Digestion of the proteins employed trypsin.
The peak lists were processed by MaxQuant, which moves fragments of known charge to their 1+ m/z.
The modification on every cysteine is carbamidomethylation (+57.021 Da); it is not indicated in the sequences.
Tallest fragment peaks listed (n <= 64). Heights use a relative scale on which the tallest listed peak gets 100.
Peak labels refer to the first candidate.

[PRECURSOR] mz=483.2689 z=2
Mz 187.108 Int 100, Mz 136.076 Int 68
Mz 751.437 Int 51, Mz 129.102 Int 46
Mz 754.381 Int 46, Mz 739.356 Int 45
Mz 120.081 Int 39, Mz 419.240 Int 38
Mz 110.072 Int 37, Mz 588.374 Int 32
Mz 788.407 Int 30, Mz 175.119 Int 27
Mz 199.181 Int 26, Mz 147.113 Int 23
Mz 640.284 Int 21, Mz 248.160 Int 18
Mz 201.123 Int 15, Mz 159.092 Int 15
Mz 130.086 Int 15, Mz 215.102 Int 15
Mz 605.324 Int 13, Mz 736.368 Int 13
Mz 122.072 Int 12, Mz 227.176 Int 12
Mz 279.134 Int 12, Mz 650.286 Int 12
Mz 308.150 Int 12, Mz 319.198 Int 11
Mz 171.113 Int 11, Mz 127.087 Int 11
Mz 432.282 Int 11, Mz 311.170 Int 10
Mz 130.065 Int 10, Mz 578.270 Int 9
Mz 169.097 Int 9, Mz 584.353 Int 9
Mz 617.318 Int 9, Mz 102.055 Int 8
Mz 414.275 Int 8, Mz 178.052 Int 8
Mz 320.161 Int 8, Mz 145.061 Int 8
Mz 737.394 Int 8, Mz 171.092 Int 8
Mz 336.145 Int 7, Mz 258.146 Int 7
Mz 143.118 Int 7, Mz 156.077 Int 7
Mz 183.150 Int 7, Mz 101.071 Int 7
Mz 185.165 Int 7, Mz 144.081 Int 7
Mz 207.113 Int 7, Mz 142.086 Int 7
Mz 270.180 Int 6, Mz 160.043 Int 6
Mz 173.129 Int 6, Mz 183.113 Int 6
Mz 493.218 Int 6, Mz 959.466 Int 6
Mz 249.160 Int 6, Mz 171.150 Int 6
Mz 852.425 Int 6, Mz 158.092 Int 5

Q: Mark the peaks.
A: 129.102 is y1-H2O, 130.086 is y1-NH3, 136.076 is Y immonium, 147.113 is y1, 187.108 is a2, 215.102 is b2, 248.160 is y2, 270.180 is internal GVL, 319.198 is y3, 320.161 is internal VYG, 414.275 is y4-H2O, 432.282 is y4, 588.374 is y6, 751.437 is y7

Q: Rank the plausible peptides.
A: DVYGVLATK (confident)

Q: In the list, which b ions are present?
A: b2.